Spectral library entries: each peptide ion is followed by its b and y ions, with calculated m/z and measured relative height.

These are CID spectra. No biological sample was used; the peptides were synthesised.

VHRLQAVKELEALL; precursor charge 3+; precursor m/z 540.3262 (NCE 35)
197.121(1%) = b3++,237.135(2%) = b2+,245.186(5%) = y2+
253.664(1%) = b4++,316.223(1%) = y3+,317.693(1%) = b5++
353.211(1%) = b6++,393.236(2%) = b3+,402.746(2%) = b7++
408.247(1%) = y7++,445.266(1%) = y4+,457.781(2%) = y8++
466.793(4%) = b8++,493.300(1%) = y9++,506.320(1%) = b4+
531.314(5%) = b9++,558.350(1%) = y5+,587.856(7%) = b10++
613.871(1%) = y11++,634.378(2%) = b5+,652.378(8%) = b11++
687.896(43%) = b12++,691.922(3%) = y12++,705.415(2%) = b6+
744.438(100%) = b13++,760.451(2%) = y13++,804.484(10%) = b7+
815.487(1%) = y7+,914.556(1%) = y8+,932.579(1%) = b8+
985.593(1%) = y9+,1061.621(1%) = b9+,1113.651(1%) = y10+
1174.705(1%) = b10+,1226.735(1%) = y11+

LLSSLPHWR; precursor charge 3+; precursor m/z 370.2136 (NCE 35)
175.119(1%) = y1+,227.175(12%) = b2+,249.632(1%) = y3++
298.159(1%) = y4++,314.207(1%) = b3+,354.701(1%) = y5++
361.198(1%) = y2+,398.217(2%) = y6++,401.239(1%) = b4+
441.733(100%) = y7++,467.761(1%) = b8++,498.257(10%) = y3+
498.275(10%) = y8++,514.324(1%) = b5+,595.310(2%) = y4+
611.376(1%) = b6+,708.394(1%) = y5+,795.426(1%) = y6+
882.458(1%) = y7+

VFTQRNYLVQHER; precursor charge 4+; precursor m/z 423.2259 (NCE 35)
175.119(1%) = y1+,190.431(1%) = y4+++,221.114(1%) = y3++
223.454(1%) = y5+++,247.144(6%) = b2+,261.149(1%) = y6+++
285.143(1%) = y4++,304.162(1%) = y2+,315.503(1%) = y7+++
316.679(1%) = b5++,334.677(1%) = y5++,348.192(1%) = b3+
353.517(1%) = y8+++,373.701(1%) = b6++,391.219(3%) = y6++
441.220(2%) = y3+,448.237(3%) = y10+++,455.233(1%) = b7++
462.914(1%) = b11+++,472.751(1%) = y7++,476.250(6%) = b4+
481.920(100%) = y11+++,505.928(1%) = b12+++,511.775(1%) = b8++
529.773(1%) = y8++,530.943(41%) = y12+++,561.309(1%) = b9++
569.279(1%) = y4+,607.823(1%) = y9++,625.338(1%) = b10++
632.352(1%) = b5+,668.347(1%) = y5+,671.852(1%) = y10++
722.376(1%) = y11++,746.394(1%) = b6+,758.389(1%) = b12++
781.432(1%) = y6+,909.458(1%) = b7+,944.495(1%) = y7+
1022.542(1%) = b8+,1121.610(1%) = b9+